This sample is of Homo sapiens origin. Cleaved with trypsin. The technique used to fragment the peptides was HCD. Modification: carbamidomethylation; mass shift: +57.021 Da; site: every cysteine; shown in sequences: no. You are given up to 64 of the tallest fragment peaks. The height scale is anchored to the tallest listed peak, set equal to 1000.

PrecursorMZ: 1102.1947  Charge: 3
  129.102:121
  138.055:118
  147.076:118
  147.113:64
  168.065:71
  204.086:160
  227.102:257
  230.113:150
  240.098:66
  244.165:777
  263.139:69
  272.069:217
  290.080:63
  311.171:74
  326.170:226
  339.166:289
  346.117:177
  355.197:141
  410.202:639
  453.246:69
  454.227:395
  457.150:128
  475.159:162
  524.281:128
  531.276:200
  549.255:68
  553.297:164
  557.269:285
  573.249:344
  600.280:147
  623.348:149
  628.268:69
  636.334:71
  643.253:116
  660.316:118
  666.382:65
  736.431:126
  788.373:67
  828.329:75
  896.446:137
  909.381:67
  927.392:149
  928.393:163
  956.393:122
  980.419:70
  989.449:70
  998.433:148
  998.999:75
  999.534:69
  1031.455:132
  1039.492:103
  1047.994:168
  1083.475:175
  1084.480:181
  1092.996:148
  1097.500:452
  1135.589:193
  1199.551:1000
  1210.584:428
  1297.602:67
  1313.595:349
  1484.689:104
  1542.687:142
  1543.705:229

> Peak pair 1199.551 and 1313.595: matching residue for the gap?
The spacing of 114.044 matches asparagine (N), whose residue mass is 114.043.

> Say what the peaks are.
147.113,y1
244.165,y2
531.276,y5
660.316,y6
788.373,y7
1031.455,y9
1199.551,y11
600.280,y11^2
1313.595,y12
1542.687,y14
1047.994,y19^2
290.080,b2
475.159,b4
643.253,b6
828.329,b8
927.392,b9
998.433,b10
1097.500,b11
1210.584,b12
129.102,y1-H2O
355.197,y3-H2O
1084.480,y10-H2O
1039.492,y19-NH3^2
272.069,b2-H2O
457.150,b4-H2O
909.381,b9-H2O
980.419,b10-H2O
227.102,int PE
230.113,int TQ
326.170,int PEV
346.117,int CGQ
453.246,int PAGQV
454.227,int PEVQ
524.281,int PAGQVA
553.297,int PEVQV
928.393,b9 M+1

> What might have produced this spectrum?
ECGQPAGQVAVLPEVQVTQNPANEQESAEPK - very strong, 99%

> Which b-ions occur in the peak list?
b2, b4, b6, b8, b9, b10, b11 and b12.

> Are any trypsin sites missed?
Zero missed sites.

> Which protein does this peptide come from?
Histone-lysine N-methyltransferase 2A (KMT2A, Q03164), residues 3603 to 3633.